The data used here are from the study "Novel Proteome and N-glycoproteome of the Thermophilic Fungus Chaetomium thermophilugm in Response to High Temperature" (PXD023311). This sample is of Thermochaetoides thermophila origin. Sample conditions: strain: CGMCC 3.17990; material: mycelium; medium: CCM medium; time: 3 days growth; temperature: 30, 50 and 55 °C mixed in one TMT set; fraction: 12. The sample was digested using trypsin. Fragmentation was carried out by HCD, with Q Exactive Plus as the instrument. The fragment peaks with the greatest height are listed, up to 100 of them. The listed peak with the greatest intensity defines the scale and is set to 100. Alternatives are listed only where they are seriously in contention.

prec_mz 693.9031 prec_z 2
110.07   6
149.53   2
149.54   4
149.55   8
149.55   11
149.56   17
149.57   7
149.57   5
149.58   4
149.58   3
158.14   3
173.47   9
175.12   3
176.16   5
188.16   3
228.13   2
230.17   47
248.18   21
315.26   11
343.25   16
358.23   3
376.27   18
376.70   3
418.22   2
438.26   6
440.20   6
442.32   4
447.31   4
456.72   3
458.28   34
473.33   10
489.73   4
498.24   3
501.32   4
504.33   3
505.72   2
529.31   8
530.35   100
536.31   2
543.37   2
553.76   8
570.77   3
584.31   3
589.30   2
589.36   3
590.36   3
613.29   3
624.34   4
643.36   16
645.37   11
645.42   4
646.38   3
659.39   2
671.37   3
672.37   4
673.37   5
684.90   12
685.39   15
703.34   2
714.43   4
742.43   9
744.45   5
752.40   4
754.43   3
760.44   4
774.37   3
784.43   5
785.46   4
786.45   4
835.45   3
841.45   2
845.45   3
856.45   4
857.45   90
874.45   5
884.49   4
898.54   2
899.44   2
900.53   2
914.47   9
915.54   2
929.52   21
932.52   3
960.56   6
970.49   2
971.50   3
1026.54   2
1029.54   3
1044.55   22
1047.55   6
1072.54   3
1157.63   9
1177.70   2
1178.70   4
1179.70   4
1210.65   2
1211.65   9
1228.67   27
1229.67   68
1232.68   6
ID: (tmt)-IDANVDGPK(tmt)
Chance of being right: 99%
Theoretical neutral mass: 1385.7920 Da
Mass error: -0.3 ppm
Share of listed intensity explained: 51%
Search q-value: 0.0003
Protein: Amine oxidase (CTHT_0044710, G0S964)
Organism: Chaetomium thermophilum
Order taken from the database: none
Peak identities: y3 at 530.35, b6 at 857.45, whole tag at 230.17, b2 at 458.28, y8 at 1044.55, y7 at 929.52, y1 at 376.27, b4 at 643.36, b1 at 343.25, precursor-NH3^2+ at 685.39, precursor-H2O^2+ at 684.90, a1 at 315.26, y2 at 473.33, b7 at 914.47, b5 at 742.43, b3 at 529.31, y5 at 744.45, a5 at 714.43, a3 at 501.32, y8-H2O at 1026.54, y6-NH3 at 841.45